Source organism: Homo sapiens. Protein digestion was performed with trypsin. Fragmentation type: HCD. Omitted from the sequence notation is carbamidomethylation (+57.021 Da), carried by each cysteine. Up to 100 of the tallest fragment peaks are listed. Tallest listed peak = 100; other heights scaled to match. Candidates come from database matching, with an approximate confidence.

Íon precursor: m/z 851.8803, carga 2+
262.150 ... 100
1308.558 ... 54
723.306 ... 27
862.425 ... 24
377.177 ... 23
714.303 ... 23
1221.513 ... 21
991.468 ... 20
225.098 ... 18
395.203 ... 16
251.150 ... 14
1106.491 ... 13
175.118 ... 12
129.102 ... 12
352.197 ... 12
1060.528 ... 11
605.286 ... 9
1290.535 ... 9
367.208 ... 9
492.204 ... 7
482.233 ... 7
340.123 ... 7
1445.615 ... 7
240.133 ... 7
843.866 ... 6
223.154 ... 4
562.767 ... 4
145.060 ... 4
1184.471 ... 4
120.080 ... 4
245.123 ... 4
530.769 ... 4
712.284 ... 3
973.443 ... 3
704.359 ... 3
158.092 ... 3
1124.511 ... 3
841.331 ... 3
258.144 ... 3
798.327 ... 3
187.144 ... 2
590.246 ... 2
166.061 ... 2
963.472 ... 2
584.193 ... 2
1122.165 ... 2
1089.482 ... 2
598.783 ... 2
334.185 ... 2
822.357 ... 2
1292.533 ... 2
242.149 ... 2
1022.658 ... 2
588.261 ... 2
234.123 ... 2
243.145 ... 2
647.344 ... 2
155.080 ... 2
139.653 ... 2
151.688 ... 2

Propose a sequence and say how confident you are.
[Carbamyl]-TLHSDDEGTVLDDSR
P(correct): 0.99

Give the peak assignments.
y1 +R = 175.118 | y2 +S = 262.150 | y3 +D = 377.177 | y4 +D = 492.204 | y5 +L = 605.286 | y6 +V = 704.359 | y8 +GT = 862.425 | y9 +E = 991.468 | y10 +D = 1106.491 | y11 +D = 1221.513 | y12 +S = 1308.558 | y13 +H = 1445.615 | y13++ = 723.306 | b1 +[Carbamyl]-T = 145.060 | b2 +L = 258.144 | b3 +H = 395.203 | b4 +S = 482.233 | b6 +DD = 712.284 | b7 +E = 841.331 | y1-NH3 = 158.092 | y2-NH3 = 245.123 | y5-NH3 = 588.261 | y9-H2O = 973.443 | y10-NH3 = 1089.482 | y12-H2O = 1290.535 | y13-H2O++ = 714.303 | b2-H2O = 240.133 | a3 = 367.208 | int LH-CO = 223.154 | int HS = 225.098 | int LH = 251.150 | int HSD = 340.123

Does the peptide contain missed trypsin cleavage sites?
Count: 0.

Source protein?
AH receptor-interacting protein (AIP, O00170), residues 40 to 54.

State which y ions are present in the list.
y1, y2, y3, y4, y5, y6, y8, y9, y10, y11, y12 and y13.

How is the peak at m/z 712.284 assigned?
At m/z 712.284: b6, corresponding to the first 6 residues (TLHSDD), charge 1+.